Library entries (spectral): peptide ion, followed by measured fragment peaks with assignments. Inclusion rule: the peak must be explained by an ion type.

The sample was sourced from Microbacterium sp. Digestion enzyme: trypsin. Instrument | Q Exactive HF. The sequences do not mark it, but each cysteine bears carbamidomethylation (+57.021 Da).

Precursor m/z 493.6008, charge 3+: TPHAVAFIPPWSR
120.081 (100) imm. F
642.334 (70) y5
545.283 (64) y4
110.072 (44) imm. H
724.381 (27) b7
175.119 (24) y1
209.103 (19) int. HA
235.118 (18) int. PH
448.230 (8) y3
159.092 (7) imm. W
577.313 (7) b6
625.318 (5) y5-NH3
158.092 (5) y1-NH3
Probability correct: 0.99

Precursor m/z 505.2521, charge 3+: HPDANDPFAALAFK
120.081 (100) imm. F
650.253 (43) b6
620.375 (36) y6
235.119 (32) b2
294.181 (31) y2
147.113 (31) y1
256.165 (27) int. AAL
632.240 (27) b6-H2O
129.102 (25) y1-H2O
332.134 (19) b3-H2O
365.216 (18) y3
110.072 (18) imm. H
130.086 (17) y1-NH3
217.133 (16) int. PF-CO
549.340 (16) y5
767.449 (13) y7
513.194 (12) int. PDAND
535.226 (12) b5
327.202 (10) int. AALA
478.301 (10) y4
747.305 (10) b7
185.128 (8) int. AL
245.129 (8) int. PF
421.182 (5) b4
115.087 (4) int. AA-CO
276.170 (4) y2-H2O
517.212 (4) b5-H2O
350.145 (4) b3
290.148 (4) int. FAA
191.119 (4) int. FA-CO
219.113 (3) int. FA
398.166 (3) int. PDAN
157.134 (3) int. AL-CO
403.231 (3) int. FAAL
143.081 (3) int. AA
403.174 (3) b4-H2O
316.164 (3) int. PFA
864.499 (2) y8
Probability correct: 0.99

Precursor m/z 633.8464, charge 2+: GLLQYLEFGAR
855.436 (100) y7
692.374 (53) y6
143.118 (49) a2
242.150 (48) int. LQ
983.495 (47) y8
171.113 (39) b2
450.245 (38) y4
579.289 (29) y5
175.120 (25) y1
966.468 (21) y8-NH3
101.071 (18) imm. Q
284.196 (18) b3
303.178 (17) y3
120.081 (14) imm. F
1096.579 (13) y9
136.076 (6) imm. Y
965.491 (6) y8-H2O
225.124 (5) int. LE-H2O
264.134 (4) int. QY-CO
158.093 (4) y1-NH3
433.219 (4) y4-NH3
102.056 (4) imm. E
243.134 (3) int. LE
292.131 (3) int. QY
286.152 (3) y3-NH3
Probability correct: 0.99

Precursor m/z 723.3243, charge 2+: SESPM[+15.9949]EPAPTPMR
769.403 (100) y7
374.139 (37) int. PM[+15.9949]E
217.083 (32) b2
245.095 (19) int. PM[+15.9949]
898.441 (17) y8
601.315 (17) y5
1045.483 (16) y9
1142.536 (15) y10
403.211 (11) y3
189.088 (10) a2
Probability correct: 0.99

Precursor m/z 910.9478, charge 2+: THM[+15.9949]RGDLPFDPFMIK
635.360 (100) y5
1122.533 (92) b10-CH4SO
1186.537 (63) b10
147.112 (32) y1
376.169 (31) int. PFM
245.129 (29) int. PF
260.196 (25) y2
391.238 (18) y3
217.134 (17) int. PF-CO
129.102 (16) y1-H2O
827.381 (15) b7
130.087 (12) y1-NH3
714.293 (7) b6
489.251 (7) y8-NH3++
239.113 (6) b2
650.302 (6) b6-CH4SO
360.154 (6) int. PFD
Probability correct: 0.99